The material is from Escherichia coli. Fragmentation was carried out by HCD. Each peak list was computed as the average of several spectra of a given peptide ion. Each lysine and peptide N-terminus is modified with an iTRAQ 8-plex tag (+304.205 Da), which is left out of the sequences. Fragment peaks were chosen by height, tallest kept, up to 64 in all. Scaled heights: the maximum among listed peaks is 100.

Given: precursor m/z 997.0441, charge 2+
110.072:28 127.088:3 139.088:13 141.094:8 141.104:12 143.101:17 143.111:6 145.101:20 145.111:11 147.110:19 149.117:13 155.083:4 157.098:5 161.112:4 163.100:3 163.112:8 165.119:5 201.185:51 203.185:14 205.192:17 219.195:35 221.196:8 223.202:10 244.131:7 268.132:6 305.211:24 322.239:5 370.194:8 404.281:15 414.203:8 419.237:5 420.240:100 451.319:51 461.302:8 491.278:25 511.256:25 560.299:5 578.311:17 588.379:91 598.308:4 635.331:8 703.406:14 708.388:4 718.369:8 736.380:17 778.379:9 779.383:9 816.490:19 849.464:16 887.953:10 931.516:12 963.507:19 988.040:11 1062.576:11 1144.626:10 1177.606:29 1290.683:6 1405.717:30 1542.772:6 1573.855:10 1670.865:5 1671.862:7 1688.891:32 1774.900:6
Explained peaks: 420.240 b1 | 588.379 y2 | 451.319 y1 | 1405.717 b11 | 1177.606 b9 | 110.072 immonium H | 491.278 b2 | 305.211 whole tag | 963.507 b7 | 816.490 y4 | 736.380 b5 | 578.311 b3 | 849.464 b6 | 703.406 y3 | 931.516 y5 | 1062.576 b8 | 988.040 precursor-H2O^2 | 1573.855 y12 | 1144.626 y7 | 718.369 b5-H2O | 635.331 b4 | 1542.772 b12 | 1290.683 b10 | 560.299 b3-H2O | 708.388 a5
Possible sequences:
  DASGTINVDIDHK, very strong, 99%
Monoisotopic mass: 1992.0737 Da | Explained intensity: 56% | Bond coverage: 12 of 12 | Organism: Escherichia coli | Order taken from the database: none